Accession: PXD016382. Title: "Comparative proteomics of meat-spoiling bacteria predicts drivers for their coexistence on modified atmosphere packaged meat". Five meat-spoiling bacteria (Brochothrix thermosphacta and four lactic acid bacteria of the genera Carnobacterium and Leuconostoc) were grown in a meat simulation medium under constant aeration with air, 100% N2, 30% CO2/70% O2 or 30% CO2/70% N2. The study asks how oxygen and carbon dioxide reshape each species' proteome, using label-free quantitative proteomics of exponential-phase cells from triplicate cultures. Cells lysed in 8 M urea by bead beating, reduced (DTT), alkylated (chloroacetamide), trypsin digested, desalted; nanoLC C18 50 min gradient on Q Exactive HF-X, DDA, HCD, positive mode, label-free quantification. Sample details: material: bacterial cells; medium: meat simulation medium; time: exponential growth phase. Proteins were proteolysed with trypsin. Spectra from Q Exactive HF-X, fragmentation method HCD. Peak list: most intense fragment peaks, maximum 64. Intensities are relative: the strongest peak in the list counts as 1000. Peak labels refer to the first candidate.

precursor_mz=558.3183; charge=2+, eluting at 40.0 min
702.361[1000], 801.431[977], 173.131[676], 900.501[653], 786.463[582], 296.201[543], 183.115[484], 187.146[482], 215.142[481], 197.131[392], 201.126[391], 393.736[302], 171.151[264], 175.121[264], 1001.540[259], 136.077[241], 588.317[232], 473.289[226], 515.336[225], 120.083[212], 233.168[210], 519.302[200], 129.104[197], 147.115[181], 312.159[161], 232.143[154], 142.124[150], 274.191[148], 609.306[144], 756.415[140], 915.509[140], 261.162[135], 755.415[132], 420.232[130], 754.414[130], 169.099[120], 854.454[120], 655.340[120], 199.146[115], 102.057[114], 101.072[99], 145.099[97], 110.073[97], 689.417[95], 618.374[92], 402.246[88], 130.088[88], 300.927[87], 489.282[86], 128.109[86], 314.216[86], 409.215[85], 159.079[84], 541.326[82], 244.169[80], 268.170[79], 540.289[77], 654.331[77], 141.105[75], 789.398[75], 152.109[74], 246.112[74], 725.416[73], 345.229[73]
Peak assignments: 147.115 is y1 | 420.232 is y4 | 519.302 is y5 | 618.374 is y6 | 786.463 is y8 | 393.736 is y8²⁺ | 915.509 is y9 | 201.126 is b2 | 129.104 is y1-H2O | 130.088 is y1-NH3 | 183.115 is b2-H2O | 312.159 is b3-H2O | 409.215 is b4-H2O | 173.131 is a2 | 268.170 is internal PAV | 102.057 is Imm-E
Peptide call: VTEPAVVMAAK (prob. 99%)
Modified residues: none; Calculated monoisotopic mass: 1114.6056 Da; Precursor mass error: +14.7 ppm; Backbone bonds with an ion: 6 of 10; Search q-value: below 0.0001; Protein: DNA-directed DNA polymerase (dnaX, A0AB35G0U9); Position in protein: 566-576; Taxon: Leuconostoc gelidum